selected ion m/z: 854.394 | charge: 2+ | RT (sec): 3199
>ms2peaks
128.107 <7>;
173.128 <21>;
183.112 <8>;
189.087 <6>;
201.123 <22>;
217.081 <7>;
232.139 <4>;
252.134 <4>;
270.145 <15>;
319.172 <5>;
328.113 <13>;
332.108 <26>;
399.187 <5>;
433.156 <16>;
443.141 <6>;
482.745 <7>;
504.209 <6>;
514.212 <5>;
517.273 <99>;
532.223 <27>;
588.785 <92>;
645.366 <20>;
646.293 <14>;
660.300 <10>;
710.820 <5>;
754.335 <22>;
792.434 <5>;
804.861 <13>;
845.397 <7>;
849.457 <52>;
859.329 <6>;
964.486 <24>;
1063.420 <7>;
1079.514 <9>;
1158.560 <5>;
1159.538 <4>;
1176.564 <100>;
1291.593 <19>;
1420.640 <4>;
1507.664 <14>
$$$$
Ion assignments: 173.128 = a2; 183.112 = b2-18; 189.087 = int. TS; 201.123 = b2; 217.081 = int. SE; 232.139 = y2; 270.145 = b3-18; 319.172 = y3; 328.113 = int. DPD; 332.108 = int. SED; 399.187 = b4-18; 433.156 = int. TSED; 443.141 = int. DPDD; 482.745 = y9(2+); 514.212 = b5-18; 517.273 = y5; 532.223 = b5; 588.785 = y11(2+); 645.366 = y6; 646.293 = y12(2+); 660.300 = int. PDDGFK; 710.820 = y13(2+); 754.335 = y14(2+); 792.434 = y7; 804.861 = y15(2+); 849.457 = y8; 859.329 = b8; 964.486 = y9; 1063.420 = b10; 1079.514 = y10; 1158.560 = y11-18; 1159.538 = y11-17; 1176.564 = y11; 1291.593 = y12; 1420.640 = y13; 1507.664 = y14
Plausible peptides: {"VTSEDPDDGFKPTSGR": "confident"}
PTMs: none
Share of listed intensity explained: 97%
Bond coverage: 13 of 15
Precursor neutral mass: 1706.773 Da
Residues the ladder does not order: P12-T13, G15-R16

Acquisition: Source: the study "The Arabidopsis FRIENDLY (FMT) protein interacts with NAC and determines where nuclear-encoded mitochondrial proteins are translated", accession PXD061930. The sample material stems from Arabidopsis thaliana. Sample details: material: seedlings; time: 8 days growth, 6 h biotin labelling; medium: liquid medium; extract: streptavidin-purified biotinylated proteins, on-bead trypsin digest. Protease for the digest: trypsin. MS instrument: Q Exactive Plus.